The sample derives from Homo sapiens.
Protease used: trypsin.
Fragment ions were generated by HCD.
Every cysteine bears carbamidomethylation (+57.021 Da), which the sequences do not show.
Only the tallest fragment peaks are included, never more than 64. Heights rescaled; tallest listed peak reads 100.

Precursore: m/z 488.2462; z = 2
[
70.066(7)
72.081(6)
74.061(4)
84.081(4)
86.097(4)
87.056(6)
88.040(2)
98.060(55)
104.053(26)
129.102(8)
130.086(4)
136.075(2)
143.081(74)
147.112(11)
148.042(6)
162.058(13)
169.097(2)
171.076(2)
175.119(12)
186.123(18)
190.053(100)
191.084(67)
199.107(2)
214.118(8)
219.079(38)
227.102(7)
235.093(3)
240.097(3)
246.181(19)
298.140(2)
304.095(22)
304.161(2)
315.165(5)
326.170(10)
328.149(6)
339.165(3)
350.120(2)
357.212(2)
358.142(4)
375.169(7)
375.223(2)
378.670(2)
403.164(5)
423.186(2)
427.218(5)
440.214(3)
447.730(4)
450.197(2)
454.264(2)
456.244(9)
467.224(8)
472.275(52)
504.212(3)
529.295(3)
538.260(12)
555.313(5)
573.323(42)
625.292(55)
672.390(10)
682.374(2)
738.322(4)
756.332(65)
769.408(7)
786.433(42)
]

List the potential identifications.
[Acetyl]-M[Oxidation]NVTPEVK
How sure: 99%
Alternatives: n/a

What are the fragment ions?
190.053 -> b1, 472.275 -> y4, 786.433 -> y7, 573.323 -> y5, 104.053 -> immonium M, 304.095 -> b2, 246.181 -> y2, 186.123 -> NV-CO internal, 162.058 -> a1, 147.112 -> y1, 326.170 -> PEV internal, 672.390 -> y6, 456.244 -> precursor-CH4SO++, 214.118 -> NV internal, 129.102 -> y1-H2O, 70.066 -> immonium P, 769.408 -> y7-NH3, 227.102 -> PE internal, 375.169 -> a3, 72.081 -> immonium V, 87.056 -> immonium N, 328.149 -> TPE internal, 427.218 -> VTPE internal, 403.164 -> b3, 555.313 -> y5-H2O, 315.165 -> NVT internal, 130.086 -> y1-NH3, 84.081 -> immonium K-NH3, 74.061 -> immonium T, 240.097 -> b2-CH4SO, 440.214 -> b4-CH4SO, 339.165 -> b3-CH4SO, 504.212 -> b4, 357.212 -> y3-H2O, 375.223 -> y3, 199.107 -> TP internal, 454.264 -> y4-H2O